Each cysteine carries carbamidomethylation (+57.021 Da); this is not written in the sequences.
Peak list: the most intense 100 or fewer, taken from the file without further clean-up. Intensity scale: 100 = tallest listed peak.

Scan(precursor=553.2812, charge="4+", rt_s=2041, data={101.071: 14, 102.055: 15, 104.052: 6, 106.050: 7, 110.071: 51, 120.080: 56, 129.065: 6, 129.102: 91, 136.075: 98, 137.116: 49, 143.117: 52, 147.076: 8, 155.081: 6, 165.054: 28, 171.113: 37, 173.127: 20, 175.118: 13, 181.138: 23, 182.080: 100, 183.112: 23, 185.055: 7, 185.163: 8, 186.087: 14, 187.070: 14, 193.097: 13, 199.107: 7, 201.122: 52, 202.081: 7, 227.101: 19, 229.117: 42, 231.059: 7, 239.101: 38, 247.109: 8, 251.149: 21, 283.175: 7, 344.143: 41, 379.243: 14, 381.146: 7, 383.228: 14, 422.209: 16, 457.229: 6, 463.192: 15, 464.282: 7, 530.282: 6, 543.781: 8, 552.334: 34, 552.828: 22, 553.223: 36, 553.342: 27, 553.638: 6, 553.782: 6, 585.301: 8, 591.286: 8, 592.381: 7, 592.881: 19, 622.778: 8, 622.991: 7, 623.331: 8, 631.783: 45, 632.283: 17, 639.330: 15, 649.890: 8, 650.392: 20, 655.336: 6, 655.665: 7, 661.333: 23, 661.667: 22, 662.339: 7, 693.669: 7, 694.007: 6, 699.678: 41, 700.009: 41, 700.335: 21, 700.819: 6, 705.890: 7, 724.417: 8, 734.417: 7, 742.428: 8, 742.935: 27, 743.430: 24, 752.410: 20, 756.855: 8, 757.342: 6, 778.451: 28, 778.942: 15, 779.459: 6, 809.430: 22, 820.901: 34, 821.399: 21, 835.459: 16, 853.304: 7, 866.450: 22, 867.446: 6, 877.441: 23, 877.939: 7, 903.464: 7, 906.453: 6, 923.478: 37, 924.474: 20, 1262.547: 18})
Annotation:
  182.080 y1
  463.192 y4
  591.286 y5
  1262.547 y11
  631.783 y11++
  756.855 y13++
  820.901 y14++
  877.441 y15++
  585.301 y15+++
  622.991 y16+++
  661.333 y17+++
  699.678 y18+++
  229.117 b2
  344.143 b3
  457.229 b4
  622.778 y11-H2O++
  201.122 a2
  379.243 internal KLH
  102.055 imm E
  110.071 imm H
  136.075 imm Y
  623.331 y16+++ 13C
  632.283 y11++ 13C
  661.667 y17+++ 13C
  700.009 y18+++ 13C
  821.399 y14++ 13C
  877.939 y15++ 13C
Possible identities:
1) IDDLIKLHPESKDDKHGSY (99%)
Molecular formula: C97H152N26O33
Mass error: -2.6 ppm
Bonds covered: 10 of 18
Protein match: T-complex protein 1 subunit alpha (TCP1, P17987)
Residues: 527-545
Protein's organism: Homo sapiens
Order taken from the database: L7-H8, P9-D14, H16-S18

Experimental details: The sample comes from Homo sapiens. Sample conditions: material: cell lysate; method: SILAC, Q Exactive; silac pair: MCF-10A vs MCF-7. Precursors were fragmented using HCD.